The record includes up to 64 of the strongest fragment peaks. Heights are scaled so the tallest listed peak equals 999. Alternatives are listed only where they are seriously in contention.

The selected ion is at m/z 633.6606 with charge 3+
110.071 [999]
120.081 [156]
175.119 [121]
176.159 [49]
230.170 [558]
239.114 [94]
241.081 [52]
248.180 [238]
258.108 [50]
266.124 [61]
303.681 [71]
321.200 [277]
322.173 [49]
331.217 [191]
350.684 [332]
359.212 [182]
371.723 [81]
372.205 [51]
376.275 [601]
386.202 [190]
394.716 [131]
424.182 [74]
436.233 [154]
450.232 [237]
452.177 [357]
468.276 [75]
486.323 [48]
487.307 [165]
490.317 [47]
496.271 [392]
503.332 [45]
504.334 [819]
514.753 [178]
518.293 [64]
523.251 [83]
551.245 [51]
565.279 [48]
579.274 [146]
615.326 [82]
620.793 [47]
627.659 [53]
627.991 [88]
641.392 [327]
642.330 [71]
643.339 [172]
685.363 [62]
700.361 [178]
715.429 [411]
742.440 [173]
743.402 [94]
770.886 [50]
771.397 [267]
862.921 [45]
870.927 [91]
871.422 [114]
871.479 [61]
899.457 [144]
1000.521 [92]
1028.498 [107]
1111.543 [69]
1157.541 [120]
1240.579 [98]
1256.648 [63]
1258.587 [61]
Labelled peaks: 376.28 (y(1)), 504.33 (y(2)), 641.39 (y(3)), 321.20 (y(3)++), 742.44 (y(4)), 371.72 (y(4)++), 871.48 (y(5)), 1000.52 (y(6)), 1256.65 (y(9)), 770.89 (y(11)++), 359.21 (b(1)), 496.27 (b(2)), 643.34 (b(3)), 322.17 (b(3)++), 700.36 (b(4)), 350.68 (b(4)++), 771.40 (b(5)), 386.20 (b(5)++), 899.46 (b(6)), 450.23 (b(6)++), 1028.50 (b(7)), 514.75 (b(7)++), 1157.54 (b(8)), 579.27 (b(8)++), 1258.59 (b(9)), 486.32 (y(2)-H2O), 487.31 (y(2)-NH3), 1240.58 (b(9)-H2O), 620.79 (b(9)-H2O++), 331.22 (a(1)), 468.28 (a(2)), 743.40 (a(5)), 627.66 (precursor-H2O+++), 627.99 (precursor-NH3+++), 239.11 (internal TH), 258.11 (internal QE), 266.12 (internal HQ), 110.07 (imm. H), 120.08 (imm. F), 230.17 (whole tag)
Candidate: (tmt)-EHFGAQEETHQK(tmt)
Est. probability: 0.99
Other candidates: n/a
Precursor error: -4.7 ppm
Matched intensity: 76%
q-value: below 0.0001
Order not shown by the fragments: none

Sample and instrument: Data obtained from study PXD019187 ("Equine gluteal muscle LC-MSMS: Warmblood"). The sample was sourced from Equus caballus. Experimental condition: strain: Warmblood; material: gluteus medius muscle; mixed groups: myofibrillar myopathy and control horses in one TMT10 set; extract: RIPA buffer protein extract, tryptic peptides. The proteins were cleaved with trypsin. Measurements were performed with Q Exactive HF as the instrument.